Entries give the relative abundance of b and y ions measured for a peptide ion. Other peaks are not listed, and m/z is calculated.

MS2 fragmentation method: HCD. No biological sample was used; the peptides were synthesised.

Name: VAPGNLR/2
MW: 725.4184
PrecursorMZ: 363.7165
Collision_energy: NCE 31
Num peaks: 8
171.113 13 b(2)
175.119 17 y(1)
278.664 100 y(5)^2
314.182 2 y(6)^2
402.246 8 y(3)
459.267 69 y(4)
556.320 73 y(5)
627.357 5 y(6)

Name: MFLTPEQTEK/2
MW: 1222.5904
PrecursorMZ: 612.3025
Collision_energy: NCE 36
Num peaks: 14
147.113 7 y(1)
276.155 3 y(2)
279.116 67 b(2)
366.182 14 y(6)^2
377.203 18 y(3)
392.200 13 b(3)
416.706 2 y(7)^2
493.248 3 b(4)
505.262 16 y(4)
634.304 11 y(5)
731.357 100 y(6)
832.405 39 y(7)
945.489 24 y(8)
1092.557 5 y(9)

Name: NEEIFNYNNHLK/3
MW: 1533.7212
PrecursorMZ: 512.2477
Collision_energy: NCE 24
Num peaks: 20
147.113 8 y(1)
244.093 40 b(2)
260.197 6 y(2)
313.174 2 y(5)^2
373.135 18 b(3)
394.706 5 y(6)^2
397.256 3 y(3)
451.728 22 y(7)^2
486.219 9 b(4)
511.299 6 y(4)
525.262 100 y(8)^2
581.804 76 y(9)^2
625.342 18 y(5)
633.288 3 b(5)
646.325 93 y(10)^2
710.846 22 y(11)^2
747.331 2 b(6)
788.405 14 y(6)
902.448 16 y(7)
1049.516 14 y(8)

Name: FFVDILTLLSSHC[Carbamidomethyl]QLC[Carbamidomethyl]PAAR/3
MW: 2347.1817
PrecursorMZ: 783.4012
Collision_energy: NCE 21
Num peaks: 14
175.119 9 y(1)
295.144 33 b(2)
394.213 14 b(3)
509.239 14 b(4)
600.274 10 y(10)^2
622.324 15 b(5)
643.790 21 y(11)^2
700.332 21 y(12)^2
735.408 10 b(6)
807.398 40 y(14)^2
863.940 42 y(15)^2
920.482 14 y(16)^2
977.995 47 y(17)^2
1027.530 100 y(18)^2

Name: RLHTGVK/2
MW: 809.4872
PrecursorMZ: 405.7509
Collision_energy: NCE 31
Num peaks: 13
147.113 100 y(1)
246.181 14 y(2)
254.653 13 b(4)^2
270.192 6 b(2)
283.164 51 b(5)^2
303.203 13 y(3)
332.698 12 b(6)^2
404.250 16 y(4)
407.251 31 b(3)
508.299 6 b(4)
565.320 64 b(5)
654.393 3 y(6)
664.389 67 b(6)

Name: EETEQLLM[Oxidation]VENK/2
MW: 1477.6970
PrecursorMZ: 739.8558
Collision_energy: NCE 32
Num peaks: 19
147.113 24 y(1)
259.092 53 b(2)
261.156 67 y(2)
360.140 13 b(3)
390.198 37 y(3)
489.183 6 b(4)
489.267 55 y(4)
495.768 4 y(8)^2
610.813 2 y(10)^2
617.241 8 b(5)
636.302 75 y(5)
730.325 9 b(6)
749.386 100 y(6)
843.409 7 b(7)
862.470 74 y(7)
990.529 39 y(8)
1119.571 18 y(9)
1220.619 22 y(10)
1349.662 1 y(11)